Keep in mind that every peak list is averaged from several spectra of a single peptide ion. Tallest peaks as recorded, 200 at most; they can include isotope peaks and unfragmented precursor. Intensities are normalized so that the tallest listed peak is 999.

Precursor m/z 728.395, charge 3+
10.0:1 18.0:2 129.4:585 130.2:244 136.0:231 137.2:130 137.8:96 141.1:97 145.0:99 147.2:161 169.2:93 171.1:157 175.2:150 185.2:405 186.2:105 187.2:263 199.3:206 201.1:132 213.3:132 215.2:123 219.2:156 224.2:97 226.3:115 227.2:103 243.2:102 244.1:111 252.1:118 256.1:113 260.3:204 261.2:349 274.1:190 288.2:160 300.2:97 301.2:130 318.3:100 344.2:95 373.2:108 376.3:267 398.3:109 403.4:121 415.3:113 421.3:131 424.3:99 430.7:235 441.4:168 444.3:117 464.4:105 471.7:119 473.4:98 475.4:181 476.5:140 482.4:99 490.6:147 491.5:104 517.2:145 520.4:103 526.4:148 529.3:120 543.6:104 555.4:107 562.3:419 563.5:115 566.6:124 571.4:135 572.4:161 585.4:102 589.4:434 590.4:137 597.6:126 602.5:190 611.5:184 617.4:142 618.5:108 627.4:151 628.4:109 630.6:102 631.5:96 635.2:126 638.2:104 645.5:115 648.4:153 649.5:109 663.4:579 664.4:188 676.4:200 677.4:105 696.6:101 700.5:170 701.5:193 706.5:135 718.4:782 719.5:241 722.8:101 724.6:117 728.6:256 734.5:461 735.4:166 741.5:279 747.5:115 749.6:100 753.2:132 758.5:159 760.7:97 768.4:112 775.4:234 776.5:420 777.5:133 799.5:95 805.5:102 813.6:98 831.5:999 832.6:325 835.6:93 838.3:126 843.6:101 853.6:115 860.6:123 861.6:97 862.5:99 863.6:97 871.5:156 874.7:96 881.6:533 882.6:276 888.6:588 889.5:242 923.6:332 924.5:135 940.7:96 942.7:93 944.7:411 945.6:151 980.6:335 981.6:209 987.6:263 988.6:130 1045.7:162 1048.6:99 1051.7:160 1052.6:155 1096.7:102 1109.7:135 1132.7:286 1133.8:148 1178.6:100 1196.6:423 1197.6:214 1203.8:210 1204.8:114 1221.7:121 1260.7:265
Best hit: KFGQSSVFVASTLLENGGTLK (99%)
Modified residues: none
Chemical formula: C98H159N25O31
Theoretical neutral mass: 2182.1634 Da
Share of listed intensity explained: 30%
Bond coverage: 13 of 20
Marked peaks:
| m/z | ion |
|---|---|
| 147.2 | y1 |
| 260.3 | y2 |
| 475.4 | y5 |
| 589.4 | y6 |
| 718.4 | y7 |
| 831.5 | y8 |
| 944.7 | y9 |
| 1045.7 | y10 |
| 1132.7 | y11 |
| 1203.8 | y12 |
| 602.5 | y12++ |
| 318.3 | b6++ |
| 734.5 | b7 |
| 881.6 | b8 |
| 980.6 | b9 |
| 1051.7 | b10 |
| 526.4 | b10++ |
| 571.4 | y6-H2O |
| 572.4 | y6-NH3 |
| 700.5 | y7-H2O |
| 444.3 | b4-NH3 |
| 617.4 | b6-H2O |
| 590.4 | y6 isotope |
| 719.5 | y7 isotope |
| 735.4 | b7 isotope |
| 832.6 | y8 isotope |
| 882.6 | b8 isotope |
| 945.6 | y9 isotope |
| 981.6 | b9 isotope |
| 1133.8 | y11 isotope |
| 1204.8 | y12 isotope |

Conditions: Sample: Zea mays. Fragmentation: HCD. MS2 resolution: low (0.5 m/z tolerance).